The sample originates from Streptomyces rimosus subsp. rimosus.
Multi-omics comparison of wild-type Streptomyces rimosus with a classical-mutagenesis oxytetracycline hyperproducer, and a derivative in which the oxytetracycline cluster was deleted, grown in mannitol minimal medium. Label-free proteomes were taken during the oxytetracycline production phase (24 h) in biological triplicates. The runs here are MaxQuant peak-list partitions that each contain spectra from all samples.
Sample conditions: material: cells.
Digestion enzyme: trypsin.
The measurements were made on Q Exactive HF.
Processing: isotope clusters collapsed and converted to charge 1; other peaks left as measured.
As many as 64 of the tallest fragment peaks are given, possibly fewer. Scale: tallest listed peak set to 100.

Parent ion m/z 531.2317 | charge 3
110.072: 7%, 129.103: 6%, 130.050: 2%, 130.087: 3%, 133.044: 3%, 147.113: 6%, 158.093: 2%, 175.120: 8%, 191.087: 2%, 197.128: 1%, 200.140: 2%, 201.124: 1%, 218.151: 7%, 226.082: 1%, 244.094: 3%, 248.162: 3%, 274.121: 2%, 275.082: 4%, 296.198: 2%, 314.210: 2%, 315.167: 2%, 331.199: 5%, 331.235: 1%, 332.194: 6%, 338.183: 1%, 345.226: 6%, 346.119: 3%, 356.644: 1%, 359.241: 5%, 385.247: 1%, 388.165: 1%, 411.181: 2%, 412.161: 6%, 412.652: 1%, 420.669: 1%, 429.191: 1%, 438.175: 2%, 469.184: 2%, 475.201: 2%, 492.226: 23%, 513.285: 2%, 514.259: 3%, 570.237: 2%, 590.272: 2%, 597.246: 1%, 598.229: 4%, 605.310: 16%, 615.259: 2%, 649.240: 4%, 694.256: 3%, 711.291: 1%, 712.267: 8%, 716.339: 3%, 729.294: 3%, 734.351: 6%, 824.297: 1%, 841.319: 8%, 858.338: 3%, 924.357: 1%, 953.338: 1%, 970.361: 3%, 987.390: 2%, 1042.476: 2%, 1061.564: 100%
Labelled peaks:
147.113 → y1
218.151 → y2
332.194 → y3
492.226 → y4
605.310 → y5
734.351 → y6
429.191 → b3
615.259 → b5
729.294 → b6
858.338 → b7
987.390 → b8
129.103 → y1-H2O
130.087 → y1-NH3
200.140 → y2-H2O
201.124 → y2-NH3
315.167 → y3-NH3
475.201 → y4-NH3
716.339 → y6-H2O
274.121 → b2-H2O
411.181 → b3-H2O
412.161 → b3-NH3
469.184 → b4-NH3
597.246 → b5-H2O
598.229 → b5-NH3
711.291 → b6-H2O
712.267 → b6-NH3
356.644 → b6-NH3++
841.319 → b7-NH3
420.669 → b7-H2O++
970.361 → b8-NH3
226.082 → internal EN-H2O
244.094 → internal EN
275.082 → internal C(cam)N
346.119 → internal C(cam)NA
388.165 → internal IC(cam)N
438.175 → internal HGEN
110.072 → imm H
133.044 → imm C(cam)
Likeliest peptide: QYHGENEEIC(cam)NAK
Confidence in the match: confident
Bonds covered: 9 of 12
From protein: Triosephosphate isomerase (tpiA2, A0ABY3ZA78)
Precursor neutral mass: 1590.673 Da